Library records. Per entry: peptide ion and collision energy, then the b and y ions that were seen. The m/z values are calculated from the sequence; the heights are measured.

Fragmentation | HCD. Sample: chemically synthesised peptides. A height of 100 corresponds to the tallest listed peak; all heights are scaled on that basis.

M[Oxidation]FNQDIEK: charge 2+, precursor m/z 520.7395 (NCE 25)
(746.368, 100) [y6]|(276.155, 32) [y2]|(295.111, 31) [b2]|(147.113, 29) [y1]|(893.436, 25) [y7]|(632.325, 23) [y5]|(504.266, 19) [y4]|(389.239, 17) [y3]
(652.240, 10) [b5]|(409.154, 10) [b3]|(765.324, 7) [b6]|(537.213, 6) [b4]|(373.688, 2) [y6++]|(447.222, 2) [y7++]

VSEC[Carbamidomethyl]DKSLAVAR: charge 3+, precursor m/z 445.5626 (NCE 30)
(618.306, 100) [y11++]|(616.378, 39) [y6]|(510.269, 37) [y9++]|(416.262, 29) [y4]|(574.790, 16) [y10++]|(859.500, 14) [y8]|(529.346, 13) [y5]|(744.473, 13) [y7]
(345.224, 12) [y3]|(175.119, 9) [y1]|(246.156, 9) [y2]|(1019.530, 8) [y9]|(187.108, 7) [b2]|(372.740, 4) [y7++]|(806.335, 3) [b7]|(430.253, 2) [y8++]
(990.456, 1) [b9]|(591.208, 1) [b5]|(719.303, 1) [b6]|(208.634, 1) [y4++]

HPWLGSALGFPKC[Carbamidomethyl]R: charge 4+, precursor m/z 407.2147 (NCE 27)
(560.297, 100) [y4]|(439.239, 93) [y7++]|(764.387, 64) [y6]|(382.697, 57) [y6++]|(280.652, 56) [y4++]|(235.119, 52) [b2]|(546.785, 51) [y10++]|(474.758, 49) [y8++]
(421.198, 37) [b3]|(518.274, 32) [y9++]|(591.304, 18) [b5]|(707.366, 17) [y5]|(534.282, 14) [b4]|(463.245, 13) [y3]|(877.471, 13) [y7]|(354.187, 11) [y5++]
(175.119, 11) [y1]|(335.150, 9) [y2]|(678.336, 5) [b6]|(749.373, 3) [b7]

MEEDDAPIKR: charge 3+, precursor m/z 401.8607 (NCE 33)
(513.351, 100) [y4]|(257.179, 42) [y4++]|(584.388, 33) [y5]|(175.119, 30) [y1]|(292.698, 24) [y5++]|(416.298, 21) [y3]|(303.214, 21) [y2]|(814.442, 19) [y7]
(699.415, 18) [y6]|(261.090, 9) [b2]|(407.725, 8) [y7++]|(350.211, 7) [y6++]|(472.246, 5) [y8++]|(943.484, 2) [y8]|(536.767, 2) [y9++]|(390.133, 2) [b3]
(620.187, 1) [b5]|(505.160, 1) [b4]|(208.653, 1) [y3++]

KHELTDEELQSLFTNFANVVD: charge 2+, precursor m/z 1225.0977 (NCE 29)
(1109.045, 100) [b19++]|(1059.510, 64) [b18++]|(1158.579, 42) [b20++]|(1002.489, 34) [b17++]|(966.971, 32) [b16++]|(1095.532, 23) [b9]|(1223.590, 20) [b10]|(1423.706, 13) [b12]
(982.448, 12) [b8]|(893.436, 10) [b15++]|(724.362, 9) [b6]|(853.405, 8) [b7]|(266.161, 7) [b2]|(785.891, 7) [b13++]|(879.421, 7) [y8]|(778.373, 6) [y7]
(836.415, 5) [b14++]|(1310.622, 5) [b11]|(1570.775, 5) [b13]|(508.288, 5) [b4]|(655.815, 4) [b11++]|(395.204, 4) [b3]|(517.262, 3) [y5]

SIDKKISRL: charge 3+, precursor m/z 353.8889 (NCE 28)
(430.272, 100) [y7++]|(488.319, 93) [y4]|(616.414, 68) [y5]|(132.102, 57) [y1]|(372.758, 42) [y6++]|(375.235, 42) [y3]|(201.123, 18) [b2]|(486.814, 16) [y8++]

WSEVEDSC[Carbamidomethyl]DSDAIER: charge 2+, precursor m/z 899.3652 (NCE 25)
(1296.501, 100) [y11]|(1167.458, 78) [y10]|(1052.431, 50) [y9]|(403.161, 40) [b3]|(1395.569, 39) [y12]|(965.399, 32) [y8]|(502.230, 27) [b4]|(304.162, 23) [y2]
(805.369, 20) [y7]|(274.119, 18) [b2]|(1524.612, 18) [y13]|(690.342, 16) [y6]|(488.283, 16) [y4]|(1611.644, 14) [y14]|(631.272, 12) [b5]|(762.810, 12) [y13++]
(746.299, 12) [b6]|(417.246, 11) [y3]|(175.119, 10) [y1]|(698.288, 7) [y12++]|(603.310, 5) [y5]|(1108.389, 5) [b9]|(806.326, 5) [y14++]|(648.754, 4) [y11++]
(1310.448, 4) [b11]|(833.331, 4) [b7]|(1494.569, 3) [b13]|(993.362, 2) [b8]|(1381.485, 2) [b12]|(1623.612, 2) [b14]|(584.233, 1) [y10++]

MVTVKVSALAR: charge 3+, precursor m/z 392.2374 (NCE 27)
(517.309, 100) [y5]|(472.798, 97) [y9++]|(616.378, 92) [y6]|(372.740, 80) [y7++]|(744.473, 64) [y7]|(522.332, 61) [y10++]|(359.240, 24) [y3]|(175.119, 21) [y1]
(246.156, 20) [y2]|(231.116, 20) [b2]|(422.274, 19) [y8++]|(430.277, 14) [y4]|(843.541, 9) [y8]|(332.164, 2) [b3]

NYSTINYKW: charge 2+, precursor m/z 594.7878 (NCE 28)
(911.462, 100) [y7]|(278.114, 45) [b2]|(824.430, 29) [y6]|(205.097, 22) [y1]|(333.192, 22) [y2]|(610.298, 21) [y4]|(723.382, 15) [y5]|(579.277, 12) [b5]
(496.255, 10) [y3]|(365.146, 9) [b3]|(984.479, 6) [b8]|(537.766, 3) [y8++]|(1074.526, 3) [y8]|(856.384, 3) [b7]